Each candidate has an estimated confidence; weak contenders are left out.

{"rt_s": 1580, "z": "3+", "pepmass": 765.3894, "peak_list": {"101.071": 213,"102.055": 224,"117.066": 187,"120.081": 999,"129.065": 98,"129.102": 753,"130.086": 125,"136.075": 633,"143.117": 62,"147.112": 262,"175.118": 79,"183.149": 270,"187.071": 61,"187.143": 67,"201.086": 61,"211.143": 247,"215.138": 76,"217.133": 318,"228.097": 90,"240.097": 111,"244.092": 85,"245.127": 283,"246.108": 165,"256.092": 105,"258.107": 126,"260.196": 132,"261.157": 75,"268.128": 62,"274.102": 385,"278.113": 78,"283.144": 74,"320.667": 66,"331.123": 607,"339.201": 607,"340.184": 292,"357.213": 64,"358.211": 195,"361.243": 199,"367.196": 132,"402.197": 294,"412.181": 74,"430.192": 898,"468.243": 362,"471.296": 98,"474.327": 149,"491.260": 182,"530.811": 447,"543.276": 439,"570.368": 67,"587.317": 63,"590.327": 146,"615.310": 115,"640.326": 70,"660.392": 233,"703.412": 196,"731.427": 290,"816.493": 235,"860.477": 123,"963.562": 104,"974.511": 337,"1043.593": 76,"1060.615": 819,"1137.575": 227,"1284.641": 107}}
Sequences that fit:
#1 [Carbamidomethyl]-SEGVIPLEQFYNEAGELTIK	leaning
Observed mass: 2293.146 Da
Annotation: 147.112 y1, 260.196 y2, 361.243 y3, 474.327 y4, 660.392 y6, 731.427 y7, 860.477 y8, 974.511 y9, 1137.575 y10, 1284.641 y11, 274.102 b2, 331.123 b3, 430.192 b4, 543.276 b5, 640.326 b6, 129.102 y1-H2O, 130.086 y1-NH3, 357.213 y7-H2O^2, 256.092 b2-H2O, 412.181 b4-H2O, 117.066 a1, 246.108 a2, 402.197 a4, 129.065 int. AG, 183.149 int. IP-CO, 187.071 int. EG, 187.143 int. LT-CO, 201.086 int. EA, 211.143 int. IP, 215.138 int. LT, 240.097 int. EQ-H2O, 244.092 int. NE, 258.107 int. EQ, 278.113 int. YN, 340.184 int. PLE, 468.243 int. PLEQ, 615.310 int. PLEQF, 101.071 immonium Q, 102.055 immonium E, 120.081 immonium F, 136.075 immonium Y

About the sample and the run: Protease for the digest: trypsin. Peptides were fragmented with HCD and the spectra were recorded on Q Exactive HF.